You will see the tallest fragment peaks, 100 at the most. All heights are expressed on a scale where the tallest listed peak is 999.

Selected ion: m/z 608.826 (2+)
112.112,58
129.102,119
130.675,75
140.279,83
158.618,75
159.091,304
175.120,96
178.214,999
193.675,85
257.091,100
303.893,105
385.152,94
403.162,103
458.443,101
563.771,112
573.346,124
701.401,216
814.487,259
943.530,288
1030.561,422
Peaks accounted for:
  159.091 imm(W)
  175.120 y1
  385.152 b3-H2O
  403.162 b3
  573.346 y4
  701.401 y5
  814.487 y6
  943.530 y7
  1030.561 y8
Ranking:
1. WSEIQK[GG]GVR (confidence 0.99)
Monoisotopic mass: 1215.6360 Da
Explained intensity: 50%
Cleavages seen: 6 of 8
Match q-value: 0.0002
From protein: N-acylneuraminate cytidylyltransferase (CMAS, Q8NFW8)
Location: 180-188
Taxon: Homo sapiens

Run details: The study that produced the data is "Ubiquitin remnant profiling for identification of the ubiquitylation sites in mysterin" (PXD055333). The analysed material came from Homo sapiens. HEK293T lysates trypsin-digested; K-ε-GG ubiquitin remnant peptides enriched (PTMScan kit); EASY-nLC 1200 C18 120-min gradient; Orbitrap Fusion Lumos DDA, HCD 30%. Protease for the digest: trypsin. Which instrument and fragmentation? Orbitrap Fusion Lumos and HCD.